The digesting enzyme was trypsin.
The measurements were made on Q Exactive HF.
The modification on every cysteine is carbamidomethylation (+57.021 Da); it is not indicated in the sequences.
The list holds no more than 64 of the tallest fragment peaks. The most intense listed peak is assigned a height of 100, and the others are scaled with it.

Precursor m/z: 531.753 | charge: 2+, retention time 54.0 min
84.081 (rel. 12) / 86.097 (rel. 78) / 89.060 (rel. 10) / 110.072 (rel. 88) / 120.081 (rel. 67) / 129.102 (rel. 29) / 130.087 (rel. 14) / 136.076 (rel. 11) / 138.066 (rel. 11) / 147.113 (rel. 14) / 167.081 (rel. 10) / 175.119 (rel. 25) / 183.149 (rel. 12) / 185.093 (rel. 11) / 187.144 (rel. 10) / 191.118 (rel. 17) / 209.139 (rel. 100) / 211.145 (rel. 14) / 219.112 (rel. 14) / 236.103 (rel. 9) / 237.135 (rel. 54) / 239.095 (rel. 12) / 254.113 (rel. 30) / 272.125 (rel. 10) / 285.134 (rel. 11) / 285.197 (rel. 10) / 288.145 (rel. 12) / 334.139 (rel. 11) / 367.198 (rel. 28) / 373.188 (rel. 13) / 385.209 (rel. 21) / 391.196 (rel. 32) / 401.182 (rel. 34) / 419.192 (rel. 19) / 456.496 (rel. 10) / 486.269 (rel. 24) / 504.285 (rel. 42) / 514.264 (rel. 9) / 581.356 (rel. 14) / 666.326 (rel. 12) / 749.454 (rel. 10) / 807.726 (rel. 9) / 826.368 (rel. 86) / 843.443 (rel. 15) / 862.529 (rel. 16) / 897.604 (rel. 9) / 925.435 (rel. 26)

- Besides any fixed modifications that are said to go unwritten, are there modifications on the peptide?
  No, nothing to report.

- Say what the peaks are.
  175.119 → y1 +R
666.326 → y5
826.368 → y6 +C
925.435 → y7 +V
237.135 → b2 +HV
209.139 → a2
191.118 → int FA-CO
219.112 → int FA
86.097 → Imm-L/I
110.072 → Imm-H
120.081 → Imm-F

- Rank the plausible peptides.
  HVCFACLR 95%

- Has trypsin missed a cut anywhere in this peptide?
  No.

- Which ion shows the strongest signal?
  The signal at m/z 209.139 is annotated a2: the first 2 residues (HV), charge 1+, minus CO.

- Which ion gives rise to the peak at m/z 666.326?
  For m/z 666.326, the assignment is y5: the last 5 residues (FACLR), charge 1+.